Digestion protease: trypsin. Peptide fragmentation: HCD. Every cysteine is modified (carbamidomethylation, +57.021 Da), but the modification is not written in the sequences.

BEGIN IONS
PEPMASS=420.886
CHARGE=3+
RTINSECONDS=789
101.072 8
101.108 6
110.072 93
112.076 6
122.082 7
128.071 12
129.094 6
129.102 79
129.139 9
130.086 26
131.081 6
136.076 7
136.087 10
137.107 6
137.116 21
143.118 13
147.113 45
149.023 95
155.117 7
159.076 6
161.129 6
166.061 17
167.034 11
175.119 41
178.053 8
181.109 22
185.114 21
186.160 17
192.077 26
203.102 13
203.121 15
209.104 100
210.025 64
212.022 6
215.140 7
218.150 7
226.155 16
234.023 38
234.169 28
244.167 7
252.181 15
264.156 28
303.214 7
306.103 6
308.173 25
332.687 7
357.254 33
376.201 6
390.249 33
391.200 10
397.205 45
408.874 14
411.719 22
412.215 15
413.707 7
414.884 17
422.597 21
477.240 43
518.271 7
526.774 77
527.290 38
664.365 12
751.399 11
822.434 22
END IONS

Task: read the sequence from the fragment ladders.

The precursor has m/z 420.886 and charge 3+, which gives a neutral mass of 1259.636 Da.

y-ion ladder, read starting at the C-terminus, from H2O plus a proton (19.018):
y1 175.119: +156.101 = R
y2 303.214: +128.095 = K
y3 390.249: +87.035 = S
y5 664.365: +274.116 = maybe H + H
y6 751.399: +87.034 = S
y7 822.434: +71.035 = A
The gap from the last y ion to the whole peptide (MH+) is 438.21, which corresponds to a gap, not read here

The b ions, taken from the N-terminus, build up from a proton (1.007):
b2 209.104: +208.097 = possibly A + H
b3 308.173: +99.069 = V

From b 308.173, y 822.434 and the neutral mass: 131.04 = M

Sequence with mass gaps: [gap 208.097]VMAS[gap 274.116]SKR.

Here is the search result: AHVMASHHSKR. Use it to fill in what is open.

AH accounts for the 208.097 gap (calc. 208.096).
HH accounts for the 274.116 gap (calc. 274.118).
Whole peptide: calculated 1259.631 Da, measured 1259.636.

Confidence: 99%
Annotated peaks:
mz,ion
175.119,y1 +R
303.214,y2 +K
390.249,y3 +S
264.156,y4^2 +H
664.365,y5 +H
332.687,y5^2
751.399,y6 +S
376.201,y6^2
822.434,y7 +A
411.719,y7^2
477.240,y8^2 +M
526.774,y9^2 +V
397.205,y10^3 +H
209.104,b2 +AH
308.173,b3 +V
181.109,a2
414.884,prec-18^3
101.108,imm(K)
110.072,imm(H)